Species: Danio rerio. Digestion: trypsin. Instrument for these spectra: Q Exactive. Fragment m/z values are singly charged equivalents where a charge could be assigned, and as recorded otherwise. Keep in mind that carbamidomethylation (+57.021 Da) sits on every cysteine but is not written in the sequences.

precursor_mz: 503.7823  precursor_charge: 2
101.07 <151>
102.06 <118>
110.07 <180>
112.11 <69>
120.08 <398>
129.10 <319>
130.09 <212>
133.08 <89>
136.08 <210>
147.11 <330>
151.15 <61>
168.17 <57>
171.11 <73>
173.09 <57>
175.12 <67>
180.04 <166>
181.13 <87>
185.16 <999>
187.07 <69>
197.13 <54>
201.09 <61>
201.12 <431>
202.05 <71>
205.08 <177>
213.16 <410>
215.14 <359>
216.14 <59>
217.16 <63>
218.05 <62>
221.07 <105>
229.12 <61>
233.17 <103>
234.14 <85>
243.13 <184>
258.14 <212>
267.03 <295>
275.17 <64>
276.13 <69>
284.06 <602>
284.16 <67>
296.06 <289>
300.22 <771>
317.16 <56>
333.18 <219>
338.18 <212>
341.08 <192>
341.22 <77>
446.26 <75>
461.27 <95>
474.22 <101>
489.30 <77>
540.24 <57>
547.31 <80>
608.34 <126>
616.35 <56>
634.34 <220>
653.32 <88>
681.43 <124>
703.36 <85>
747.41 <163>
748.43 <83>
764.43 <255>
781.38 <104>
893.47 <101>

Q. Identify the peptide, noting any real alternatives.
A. LEFQTLQK
Estimated confidence: very high, 98%

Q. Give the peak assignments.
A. 101.07: immonium Q | 102.06: immonium E | 120.08: immonium F | 129.10: y1-H2O | 130.09: y1-NH3 | 147.11: y1 | 215.14: a2 | 243.13: b2 | 258.14: y2-NH3 | 275.17: y2 | 489.30: y4 | 747.41: y6-NH3 | 764.43: y6 | 893.47: y7

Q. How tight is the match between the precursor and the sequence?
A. The error is +0.5 ppm relative to the theoretical m/z of 503.7820.

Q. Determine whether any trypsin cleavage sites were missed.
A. None present.

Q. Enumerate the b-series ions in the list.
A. b2.